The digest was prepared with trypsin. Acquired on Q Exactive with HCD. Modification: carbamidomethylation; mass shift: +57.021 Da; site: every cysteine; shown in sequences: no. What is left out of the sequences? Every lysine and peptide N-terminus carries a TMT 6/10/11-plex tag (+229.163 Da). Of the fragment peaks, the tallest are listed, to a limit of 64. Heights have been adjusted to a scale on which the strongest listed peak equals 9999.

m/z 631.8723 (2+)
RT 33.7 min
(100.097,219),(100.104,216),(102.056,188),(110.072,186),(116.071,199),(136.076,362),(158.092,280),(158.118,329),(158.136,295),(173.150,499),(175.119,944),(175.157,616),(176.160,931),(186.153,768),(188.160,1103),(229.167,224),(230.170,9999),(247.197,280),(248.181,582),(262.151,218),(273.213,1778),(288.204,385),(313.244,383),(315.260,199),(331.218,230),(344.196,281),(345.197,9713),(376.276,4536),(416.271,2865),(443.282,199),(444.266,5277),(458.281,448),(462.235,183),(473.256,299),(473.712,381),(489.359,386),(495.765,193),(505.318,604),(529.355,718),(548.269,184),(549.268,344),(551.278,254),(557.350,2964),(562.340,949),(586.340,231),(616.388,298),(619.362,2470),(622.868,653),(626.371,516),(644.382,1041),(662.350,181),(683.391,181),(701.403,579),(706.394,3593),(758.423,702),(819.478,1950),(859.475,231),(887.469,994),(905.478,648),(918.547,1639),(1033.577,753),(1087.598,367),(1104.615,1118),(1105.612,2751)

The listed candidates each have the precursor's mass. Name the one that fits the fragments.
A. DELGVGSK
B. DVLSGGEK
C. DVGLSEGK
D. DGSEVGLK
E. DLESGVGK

B - DVLSGGEK. How many b and y ions match? 4 for A, 14 for B, 8 for C, 5 for D and 5 for E.

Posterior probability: 99%
Identified fragments: 102.056 is imm(E) | 230.170 is cleaved tag | 345.197 is b1 | 376.276 is y1 | 416.271 is a2 | 444.266 is b2 | 505.318 is y2 | 529.355 is a3 | 557.350 is b3 | 562.340 is y3 | 616.388 is a4 | 619.362 is y4 | 622.868 is precursor-H2O++ | 626.371 is b4-H2O | 644.382 is b4 | 683.391 is b5-H2O | 701.403 is b5 | 706.394 is y5 | 758.423 is b6 | 819.478 is y6 | 859.475 is a7 | 887.469 is b7 | 918.547 is y7